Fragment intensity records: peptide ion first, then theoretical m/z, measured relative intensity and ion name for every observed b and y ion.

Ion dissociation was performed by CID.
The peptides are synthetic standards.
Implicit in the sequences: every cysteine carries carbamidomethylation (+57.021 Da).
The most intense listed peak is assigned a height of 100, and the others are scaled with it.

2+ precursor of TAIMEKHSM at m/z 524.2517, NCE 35
150.058	1	y1
173.092	16	b2
237.090	16	y2
286.176	23	b3
316.147	1	y5++
374.149	17	y3
381.667	5	y6++
406.210	7	b7++
417.217	5	b4
438.209	100	y7++
449.726	57	b8++
473.728	17	y8++
502.244	33	y4
546.259	9	b5
631.287	27	y5
674.354	3	b6
762.327	69	y6
811.413	5	b7
875.411	26	y7
898.445	3	b8
946.448	1	y8

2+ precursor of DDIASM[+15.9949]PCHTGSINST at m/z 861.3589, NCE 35
321.140	4	y3
344.145	6	b3
415.182	6	b4
434.225	1	y4
502.214	4	b5
521.257	1	y5
522.200	1	b9++
537.238	1	y10++
578.278	2	y6
601.234	1	b11++
644.750	4	b12++
649.250	28	b6
654.271	7	y12++
679.326	3	y7
689.790	16	y13++
701.292	6	b13++
746.303	12	b7
746.332	12	y14++
758.314	33	b14++
801.830	71	b15++
803.845	9	y15++
816.385	8	y8
906.333	4	b8
976.415	2	y9
1043.392	6	b9
1073.468	100	y10
1144.440	5	b10
1201.461	7	b11
1220.503	12	y11
1288.493	10	b12
1307.536	17	y12
1378.573	5	y13
1401.577	37	b13
1491.657	1	y14
1515.620	2	b14

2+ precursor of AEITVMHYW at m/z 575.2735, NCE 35
201.087	30	b2
205.097	19	y1
314.171	22	b3
368.160	16	y2
368.168	16	y5++
391.697	1	b7++
415.219	20	b4
418.692	1	y6++
473.229	13	b8++
475.234	41	y7++
505.219	24	y3
514.287	38	b5
539.755	6	y8++
636.260	100	y4
645.328	9	b6
735.328	35	y5
782.387	17	b7
836.376	81	y6
945.450	36	b8
949.460	61	y7
1078.503	1	y8

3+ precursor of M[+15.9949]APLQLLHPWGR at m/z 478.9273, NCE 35
175.119	1	y1
219.080	8	b2
232.140	1	y2
258.140	1	y4++
316.133	1	b3
326.669	2	y5++
383.211	1	y6++
418.220	1	y3
439.753	2	y7++
503.783	2	y8++
509.281	1	b9++
515.273	3	y4
557.275	1	b5
560.325	2	y9++
602.321	1	b10++
608.851	100	y10++
630.832	1	b11++
644.370	3	y11++
652.331	2	y5
670.359	1	b6
765.415	1	y6
783.443	1	b7
878.500	1	y7
920.502	1	b8
1006.558	1	y8
1119.642	1	y9

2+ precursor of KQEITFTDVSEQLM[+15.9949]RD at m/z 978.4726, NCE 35
290.146	1	y2
386.203	5	b3
437.181	7	y3
482.243	6	b8++
497.237	1	y8++
499.287	10	b4
531.777	6	b9++
550.265	8	y4
575.293	2	b10++
600.335	10	b5
605.274	2	y10++
678.324	14	y5
729.332	10	y12++
747.404	16	b6
760.386	5	b13++
785.875	2	y13++
807.367	20	y6
833.903	7	b14++
848.451	18	b7
850.396	6	y14++
894.399	42	y7
911.954	100	b15++
914.425	47	y15++
963.478	39	b8
993.467	45	y8
1062.547	20	b9
1108.494	26	y9
1149.579	9	b10
1209.542	42	y10
1278.621	15	b11
1356.610	34	y11
1406.680	7	b12
1457.658	42	y12
1519.764	7	b13
1570.742	12	y13
1666.799	4	b14
1699.784	15	y14
1827.843	2	y15

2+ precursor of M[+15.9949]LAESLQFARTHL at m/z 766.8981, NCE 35
261.127	16	b2
269.161	12	y2
332.164	20	b3
370.208	18	y3
436.741	1	y7++
461.206	15	b4
493.283	2	y8++
526.310	57	y4
536.799	8	y9++
548.238	6	b5
582.298	4	b10++
597.347	62	y5
601.320	14	y10++
632.821	5	b11++
636.838	49	y11++
661.323	12	b6
693.380	7	y12++
701.351	75	b12++
744.415	100	y6
789.381	13	b7
872.474	83	y7
936.450	9	b8
985.558	35	y8
1007.487	10	b9
1072.590	69	y9
1163.588	45	b10
1201.632	53	y10
1264.635	44	b11
1272.670	30	y11
1385.754	1	y12
1401.694	1	b12

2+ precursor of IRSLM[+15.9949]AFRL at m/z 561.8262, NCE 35
270.192	5	b2
288.203	1	y2
309.176	1	b5++
327.176	1	y5++
344.694	1	b6++
357.224	2	b3
418.228	1	b7++
427.234	1	y7++
435.271	1	y3
470.309	2	b4
496.279	41	b8++
505.284	100	y8++
506.309	28	y4
617.344	4	b5
653.344	2	y5
688.381	3	b6
766.428	2	y6
835.449	5	b7
853.460	9	y7
991.551	1	b8
1009.561	1	y8

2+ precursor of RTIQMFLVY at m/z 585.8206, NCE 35
182.081	22	y1
250.153	1	b4++
258.156	1	b2
281.150	9	y2
371.240	1	b3
389.207	2	b6++
394.234	3	y3
445.749	18	b7++
495.284	100	b8++
499.299	1	b4
541.302	3	y4
630.339	2	b5
672.343	1	y5
777.408	5	b6
800.401	1	y6
890.492	25	b7
913.485	1	y7
989.560	25	b8

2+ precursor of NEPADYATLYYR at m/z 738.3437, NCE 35
244.093	4	b2
338.182	3	y2
341.146	1	b3
412.183	1	b4
501.246	9	y3
527.210	2	b5
532.756	1	y8++
568.275	1	y9++
614.330	4	y4
616.801	100	y10++
681.322	2	y11++
690.273	3	b6
715.377	7	y5
761.310	2	b7
786.414	7	y6
862.358	1	b8
949.478	7	y7
975.442	4	b9
1064.505	3	y8
1135.542	1	y9
1138.505	3	b10
1232.595	44	y10
1301.568	1	b11
1361.637	1	y11

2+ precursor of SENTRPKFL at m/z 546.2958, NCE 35
217.082	11	b2
252.663	1	y4++
279.170	20	y2
331.125	2	b3
343.167	1	b6++
381.237	2	y6++
407.214	4	b7++
407.265	4	y3
432.173	3	b4
438.259	27	y7++
480.749	100	b8++
502.780	8	y8++
504.318	32	y4
588.274	47	b5
660.419	8	y5
685.326	1	b6
761.467	9	y6
813.421	41	b7
875.510	25	y7
960.490	1	b8
1004.552	1	y8

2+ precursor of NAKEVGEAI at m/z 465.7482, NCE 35
132.102	3	y1
186.087	13	b2
203.139	36	y2
222.116	1	b4++
300.161	1	b6++
314.182	4	b3
332.182	3	y3
364.682	11	b7++
373.208	2	y7++
389.203	29	y4
400.201	100	b8++
408.727	11	y8++
443.225	16	b4
488.271	4	y5
542.293	45	b5
599.315	6	b6
617.314	6	y6
728.357	66	b7
745.409	41	y7
799.394	81	b8
816.446	2	y8